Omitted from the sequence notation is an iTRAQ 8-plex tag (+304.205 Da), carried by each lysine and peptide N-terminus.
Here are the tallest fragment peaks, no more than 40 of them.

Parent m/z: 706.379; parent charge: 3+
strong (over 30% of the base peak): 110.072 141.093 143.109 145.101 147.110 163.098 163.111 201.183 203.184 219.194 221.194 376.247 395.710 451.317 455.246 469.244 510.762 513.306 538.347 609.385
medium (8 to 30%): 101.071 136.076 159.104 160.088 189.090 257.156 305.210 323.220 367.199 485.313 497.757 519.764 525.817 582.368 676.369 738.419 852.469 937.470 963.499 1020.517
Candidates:
  AHYGGFTVQNEASK (99%)
Formula: C80[13C]14H145N25[15N]2O28
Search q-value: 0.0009
Observed mass: 2116.115 Da
Stretches of unproven order: V8-Q9
Assignments: 101.07 -> Imm-Q; 110.07 -> Imm-H; 136.08 -> Imm-Y; 257.16 -> b2++; 305.21 -> tag ion; 367.20 -> b4++; 376.25 -> b1; 395.71 -> b5++; 451.32 -> y1; 469.24 -> b6++; 485.31 -> a2; 510.76 -> b7-H2O++; 513.31 -> b2; 519.76 -> b7++; 538.35 -> y2; 609.39 -> y3; 676.37 -> b3; 738.42 -> y4; 852.47 -> y5; 937.47 -> b6; 963.50 -> y6-NH3; 1020.52 -> b7-H2O

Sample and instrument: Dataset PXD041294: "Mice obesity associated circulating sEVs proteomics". Sample conditions: organism: Mus musculus; strain: C57BL/6; material: circulating small extracellular vesicles from blood; extract: ultracentrifugation-purified small extracellular vesicles, tryptic peptides; diet: control diet and high fat diet samples mixed (iTRAQ). The digesting enzyme was trypsin. Run on Q Exactive.